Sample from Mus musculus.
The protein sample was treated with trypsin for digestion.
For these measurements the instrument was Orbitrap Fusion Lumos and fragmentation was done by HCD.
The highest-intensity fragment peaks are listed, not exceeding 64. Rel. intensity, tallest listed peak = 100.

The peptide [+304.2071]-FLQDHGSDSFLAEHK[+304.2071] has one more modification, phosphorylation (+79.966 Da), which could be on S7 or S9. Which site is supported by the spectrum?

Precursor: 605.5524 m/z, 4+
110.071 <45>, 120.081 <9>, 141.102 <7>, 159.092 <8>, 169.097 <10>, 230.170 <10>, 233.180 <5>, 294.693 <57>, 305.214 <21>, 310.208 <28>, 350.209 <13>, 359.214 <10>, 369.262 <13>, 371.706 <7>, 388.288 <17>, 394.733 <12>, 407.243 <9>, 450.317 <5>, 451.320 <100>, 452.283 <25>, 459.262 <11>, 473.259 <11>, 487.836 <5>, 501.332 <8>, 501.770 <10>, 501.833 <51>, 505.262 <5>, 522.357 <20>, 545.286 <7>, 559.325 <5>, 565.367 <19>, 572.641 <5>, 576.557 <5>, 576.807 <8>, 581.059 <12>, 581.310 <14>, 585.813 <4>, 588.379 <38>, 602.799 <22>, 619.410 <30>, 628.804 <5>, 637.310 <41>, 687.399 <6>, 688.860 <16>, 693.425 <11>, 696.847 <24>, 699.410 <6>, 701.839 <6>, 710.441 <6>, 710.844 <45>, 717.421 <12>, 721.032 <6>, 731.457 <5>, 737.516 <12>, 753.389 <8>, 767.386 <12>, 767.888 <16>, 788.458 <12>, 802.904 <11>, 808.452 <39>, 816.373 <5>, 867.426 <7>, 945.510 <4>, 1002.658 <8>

The site turns out to be S9: [+304.2071]-FLQDHGSDS[+79.9663]FLAEHK[+304.2071]. The assignment to S9 agrees with b7^2 at 545.286 and b8^2 at 602.799, while the assignment to S7 does not.

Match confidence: 99%
Peak labels: y1 (451.320), y2^2 (294.693), immonium H (110.071), b10-H3PO4^2 (710.844), b9-H3PO4^2 (637.310), b4 (808.452), y2 (588.379), b1 (452.283), b8^2 (602.799), cleaved tag (305.214), b2 (565.367), y10-H3PO4^2 (688.860), b11-H3PO4^2+i (767.888), precursor-H3PO4^4+i (581.310), y6^3 (350.209), y4^2 (394.733), b11-H3PO4^2 (767.386), precursor-H3PO4^4 (581.059), y4 (788.458), y3 (717.421), b3 (693.425), b12-H3PO4^2 (802.904), b5^2 (473.259), y3^2 (359.214), b6^2 (501.770), immonium F (120.081), b7^2 (545.286), b13-H3PO4^2 (867.426), y3-H2O (699.410), b11^2 (816.373), y7-H3PO4^2 (559.325), b5 (945.510)